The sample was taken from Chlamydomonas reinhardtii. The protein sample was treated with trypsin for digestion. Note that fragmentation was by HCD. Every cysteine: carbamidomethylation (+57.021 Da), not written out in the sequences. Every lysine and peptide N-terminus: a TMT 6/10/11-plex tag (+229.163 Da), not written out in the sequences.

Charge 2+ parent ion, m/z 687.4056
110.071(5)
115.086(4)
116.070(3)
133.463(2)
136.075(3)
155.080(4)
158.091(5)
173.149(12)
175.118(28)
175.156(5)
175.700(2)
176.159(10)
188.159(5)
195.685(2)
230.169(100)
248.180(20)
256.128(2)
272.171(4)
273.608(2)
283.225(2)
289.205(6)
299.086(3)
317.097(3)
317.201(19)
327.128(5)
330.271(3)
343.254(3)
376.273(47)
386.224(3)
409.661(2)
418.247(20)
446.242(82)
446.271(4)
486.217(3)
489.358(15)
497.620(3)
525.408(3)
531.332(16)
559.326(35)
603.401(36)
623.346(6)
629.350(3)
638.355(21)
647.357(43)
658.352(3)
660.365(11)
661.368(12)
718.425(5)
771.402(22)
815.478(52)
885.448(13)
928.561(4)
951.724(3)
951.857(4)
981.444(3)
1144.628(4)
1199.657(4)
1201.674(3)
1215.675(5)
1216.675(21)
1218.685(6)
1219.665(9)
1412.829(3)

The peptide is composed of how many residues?
The peptide is 8 residues long.

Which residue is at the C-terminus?
The residue is lysine (K).

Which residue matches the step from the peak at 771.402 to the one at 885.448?
The residue mass of asparagine (N) is 114.043, which matches the gap of 114.046.

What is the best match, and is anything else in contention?
SELPDNLK [confident]

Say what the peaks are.
230.169 (intact tag); 289.205 (a1); 317.201 (b1); 327.128 (internal PDN); 376.273 (y1); 418.247 (a2); 446.242 (b2); 489.358 (y2); 531.332 (a3); 559.326 (b3); 603.401 (y3); 718.425 (y4); 771.402 (b5); 815.478 (y5); 885.448 (b6); 928.561 (y6)